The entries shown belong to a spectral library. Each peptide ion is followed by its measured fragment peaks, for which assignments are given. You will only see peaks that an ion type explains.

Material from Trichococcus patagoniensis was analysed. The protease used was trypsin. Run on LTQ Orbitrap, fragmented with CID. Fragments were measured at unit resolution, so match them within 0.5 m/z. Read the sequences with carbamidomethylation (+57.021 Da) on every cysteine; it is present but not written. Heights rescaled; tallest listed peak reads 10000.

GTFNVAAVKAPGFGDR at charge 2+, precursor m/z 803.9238
1) [491.1,612] [a5+]
2) [501.0,490] [b5-H2O+]
3) [502.1,1527] [b5-NH3+]
4) [519.1,1050] [b5+]
5) [545.0,1362] [y11++]
6) [551.1,558] [y5+]
7) [572.1,925] [b6-H2O+]
8) [573.0,1182] [b6-NH3+]
9) [590.3,624] [b6+]
10) [643.1,1814] [b7-H2O+]
11) [644.1,2380] [b7-NH3+]
12) [648.5,7007] [y6+]
13) [649.3,1086] [y6+ 13C]
14) [651.4,1340] [y13++]
15) [661.1,2086] [b7+]
16) [719.3,10000] [y7+]
17) [720.4,1674] [y7+ 13C]
18) [725.0,3079] [y14++]
19) [742.1,3044] [b8-H2O+]
20) [760.2,4048] [b8+]
21) [761.2,569] [b8+ 13C]
22) [794.7,2051] [p-H2O++]
23) [847.4,9844] [y8+]
24) [848.4,1586] [y8+ 13C]
25) [946.5,5352] [y9+]
26) [947.6,697] [y9+ 13C]
27) [959.4,5508] [b10+]
28) [960.3,2069] [b10+ 13C]
29) [1017.4,4121] [y10+]
30) [1018.4,1660] [y10+ 13C]
31) [1088.3,7109] [y11+]
32) [1187.5,594] [y12+]
33) [1432.4,2015] [b15+]
34) [1433.6,1260] [b15+ 13C]
Confidence: almost certain

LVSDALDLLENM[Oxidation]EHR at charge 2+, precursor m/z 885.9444
1) [441.2,1010] [y3+]
2) [678.7,5253] [y11++]
3) [684.1,1432] [y5-H2O+]
4) [702.3,6427] [y5+]
5) [703.5,1357] [y5+ 13C]
6) [714.1,2532] [b7+]
7) [736.4,980] [y12++]
8) [779.7,10000] [y13++]
9) [831.1,6382] [y6+]
10) [876.9,7440] [p-H2O++]
11) [922.5,1451] [b9-H2O+]
12) [940.5,1905] [b9+]
13) [944.1,6424] [y7+]
14) [1057.4,9358] [y8+]
15) [1058.4,3852] [y8+ 13C]
16) [1172.3,6832] [y9+]
17) [1173.4,1619] [y9+ 13C]
18) [1267.5,1011] [y10-H2O+]
19) [1285.3,2406] [y10+]
20) [1356.6,1305] [y11+]
21) [1453.5,2396] [y12-H2O+]
22) [1471.7,996] [y12+]
Confidence: almost certain